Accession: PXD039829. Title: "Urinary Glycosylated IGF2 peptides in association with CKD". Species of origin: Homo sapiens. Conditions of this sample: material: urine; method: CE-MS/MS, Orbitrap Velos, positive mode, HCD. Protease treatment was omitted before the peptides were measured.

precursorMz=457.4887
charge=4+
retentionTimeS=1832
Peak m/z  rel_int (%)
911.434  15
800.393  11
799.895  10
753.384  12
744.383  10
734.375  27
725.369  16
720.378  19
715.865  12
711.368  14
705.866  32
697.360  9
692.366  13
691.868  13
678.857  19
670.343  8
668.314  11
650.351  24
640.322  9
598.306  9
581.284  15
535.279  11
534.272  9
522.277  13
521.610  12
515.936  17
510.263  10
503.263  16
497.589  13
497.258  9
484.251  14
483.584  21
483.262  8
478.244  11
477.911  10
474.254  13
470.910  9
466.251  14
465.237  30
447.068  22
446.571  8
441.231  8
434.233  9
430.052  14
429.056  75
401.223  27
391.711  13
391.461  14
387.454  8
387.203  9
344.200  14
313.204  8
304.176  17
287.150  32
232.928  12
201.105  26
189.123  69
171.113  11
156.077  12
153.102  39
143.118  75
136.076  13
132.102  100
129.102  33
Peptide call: FRYNSKDRKSQPMGL (99%)
Mods: none | Share of listed intensity explained: 30% | Bond coverage: 9 of 14 | Measured neutral mass: 1825.926 Da
Ions assigned: y1 132.10 | y2 189.12 | b11(2+) 705.87 | b2-NH3 287.15 | b2 304.18 | b12(3+) 503.26 | b7 911.43 | b4 581.28 | imm Y 136.08 | y13-H2O(2+) 753.38 | y2-H2O 171.11 | b5 668.31 | b11(3+) 470.91 | a5 640.32 | b8(2+) 534.27